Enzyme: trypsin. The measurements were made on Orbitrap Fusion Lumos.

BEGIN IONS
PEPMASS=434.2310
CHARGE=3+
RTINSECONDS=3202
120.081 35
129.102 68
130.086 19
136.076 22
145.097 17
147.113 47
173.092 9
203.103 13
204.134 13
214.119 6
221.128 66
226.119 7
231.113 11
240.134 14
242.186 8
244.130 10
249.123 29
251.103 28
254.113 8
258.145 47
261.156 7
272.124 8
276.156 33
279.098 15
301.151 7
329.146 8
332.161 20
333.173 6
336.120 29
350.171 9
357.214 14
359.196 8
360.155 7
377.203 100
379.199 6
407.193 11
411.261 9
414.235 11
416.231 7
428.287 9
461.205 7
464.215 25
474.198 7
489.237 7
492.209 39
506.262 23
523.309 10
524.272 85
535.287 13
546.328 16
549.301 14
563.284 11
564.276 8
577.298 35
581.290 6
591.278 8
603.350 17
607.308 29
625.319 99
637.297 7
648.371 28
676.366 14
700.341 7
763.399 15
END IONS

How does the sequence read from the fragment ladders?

For precursor m/z 434.2310 and charge 3+: neutral mass 1299.671 Da.

Stepping through the y ions from the C-terminus, beginning from water plus a proton (19.018):
y1 147.113: +128.095 = K
y2 276.156: +129.043 = E
y3 377.203: +101.047 = T
y4 524.272: +147.069 = F
y5 625.319: +101.047 = T
What remains between the final y ion and the whole peptide (MH+)? 675.36 = a gap that this step does not resolve

Beginning at a proton (1.007), read the b ions from the N-terminus:
b2 242.186: +241.179 = a mass that would fit K + L/I
b3 357.214: +115.028 = D
b5 577.298: +220.084 = a mass that would fit G + Y
b6 676.366: +99.068 = V

What the steps support is [241.179]D[220.084]VTFTEK; they leave the rest open.

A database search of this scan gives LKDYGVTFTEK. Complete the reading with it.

LK accounts for the 241.179 gap (calc. 241.179).
YG accounts for the 220.084 gap (calc. 220.085).
Its calculated mass is 1299.671 Da, and the precursor gives 1299.671.

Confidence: 99%
Annotation: 120.081 imm. F | 129.102 y1-H2O+ | 130.086 y1-NH3+ | 136.076 imm. Y | 147.113 y1+ | 221.128 TF-CO internal | 231.113 TF-H2O internal | 242.186 b2+ | 244.130 KD internal | 249.123 TF internal | 251.103 DY-CO internal | 258.145 y2-H2O+ | 276.156 y2+ | 279.098 DY internal | 332.161 TFT-H2O internal | 336.120 DYG internal | 350.171 TFT internal | 357.214 b3+ | 359.196 y3-H2O+ | 377.203 y3+ | 407.193 KDY internal | 464.215 KDYG internal | 506.262 y4-H2O+ | 524.272 y4+ | 549.301 a5+ | 577.298 b5+ | 607.308 y5-H2O+ | 625.319 y5+ | 648.371 a6+ | 676.366 b6+ | 763.399 y7-H2O+